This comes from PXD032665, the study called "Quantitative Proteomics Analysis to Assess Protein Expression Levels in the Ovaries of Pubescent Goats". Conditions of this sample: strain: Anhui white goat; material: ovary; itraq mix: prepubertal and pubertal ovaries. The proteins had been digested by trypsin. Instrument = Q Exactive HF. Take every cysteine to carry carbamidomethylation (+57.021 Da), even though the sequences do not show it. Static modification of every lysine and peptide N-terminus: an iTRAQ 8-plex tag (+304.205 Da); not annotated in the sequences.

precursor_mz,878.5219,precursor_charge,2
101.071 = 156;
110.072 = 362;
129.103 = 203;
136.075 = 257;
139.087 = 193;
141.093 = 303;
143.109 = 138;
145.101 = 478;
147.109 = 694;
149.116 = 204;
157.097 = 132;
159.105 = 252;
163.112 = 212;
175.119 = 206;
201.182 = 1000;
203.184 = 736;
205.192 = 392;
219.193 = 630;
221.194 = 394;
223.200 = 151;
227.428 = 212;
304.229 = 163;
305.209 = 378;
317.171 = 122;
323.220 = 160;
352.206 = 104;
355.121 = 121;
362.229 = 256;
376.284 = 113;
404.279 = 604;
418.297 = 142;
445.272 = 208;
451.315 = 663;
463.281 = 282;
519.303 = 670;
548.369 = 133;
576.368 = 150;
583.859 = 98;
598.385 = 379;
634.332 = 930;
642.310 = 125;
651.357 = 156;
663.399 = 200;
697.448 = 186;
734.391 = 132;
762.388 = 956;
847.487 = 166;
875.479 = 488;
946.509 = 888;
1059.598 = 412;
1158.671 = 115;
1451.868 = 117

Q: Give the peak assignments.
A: 101.071 Imm-Q, 305.209 cleaved tag, 376.284 a1, 404.279 b1, 451.315 y1, 519.303 b2, 598.385 y2, 634.332 b3, 697.448 y3, 734.391 a4, 762.388 b4, 875.479 b5, 946.509 b6, 1059.598 b7, 1158.671 b8

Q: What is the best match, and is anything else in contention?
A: VDDQIAIVFK
Match confidence: confident, 99%

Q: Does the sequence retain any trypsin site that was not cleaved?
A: No site was missed.

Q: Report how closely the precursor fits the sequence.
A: The m/z should be 878.5269 in theory, so the error is -5.7 ppm.